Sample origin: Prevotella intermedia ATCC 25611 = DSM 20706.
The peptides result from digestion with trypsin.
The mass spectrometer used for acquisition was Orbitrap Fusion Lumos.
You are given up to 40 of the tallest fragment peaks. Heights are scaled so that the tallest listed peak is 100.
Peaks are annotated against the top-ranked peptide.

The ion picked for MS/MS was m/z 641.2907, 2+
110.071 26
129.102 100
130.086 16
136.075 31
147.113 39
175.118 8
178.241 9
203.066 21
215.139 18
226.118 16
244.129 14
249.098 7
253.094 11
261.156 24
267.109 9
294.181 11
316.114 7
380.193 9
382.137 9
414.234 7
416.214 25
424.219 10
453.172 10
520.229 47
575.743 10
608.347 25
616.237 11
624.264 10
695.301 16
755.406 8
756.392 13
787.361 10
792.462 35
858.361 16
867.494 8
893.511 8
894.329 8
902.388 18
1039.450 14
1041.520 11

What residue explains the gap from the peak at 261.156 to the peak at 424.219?
The distance between the peaks is 163.063, which fits the residue mass of tyrosine (Y), 163.063.

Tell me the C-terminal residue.
K = lysine.

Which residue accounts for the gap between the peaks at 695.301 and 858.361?
Difference 163.060, in line with tyrosine (Y) (residue mass 163.063).

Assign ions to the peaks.
m/z 147.113: y1+
m/z 261.156: y2+
m/z 424.219: y3+
m/z 787.361: y6+
m/z 902.388: y7+
m/z 1039.450: y8+
m/z 520.229: y8++
m/z 380.193: b3+
m/z 624.264: b5+
m/z 695.301: b6+
m/z 858.361: b7+
m/z 129.102: y1-H2O+
m/z 130.086: y1-NH3+
m/z 244.129: y2-NH3+
m/z 575.743: y9-H2O++
m/z 215.139: a2+
m/z 249.098: int. EH-H2O
m/z 253.094: int. HD
m/z 267.109: int. EH
m/z 316.114: int. DEA
m/z 382.137: int. EHD
m/z 453.172: int. HDEA
m/z 110.071: immonium H
m/z 136.075: immonium Y

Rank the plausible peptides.
IEHDEAYYNK
Certainty: very high

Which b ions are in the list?
b3, b5, b6 and b7.

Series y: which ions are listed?
y1, y2, y3, y6, y7 and y8.

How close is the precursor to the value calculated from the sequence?
The calculated m/z equals 641.2909; accordingly, the error equals -0.4 ppm.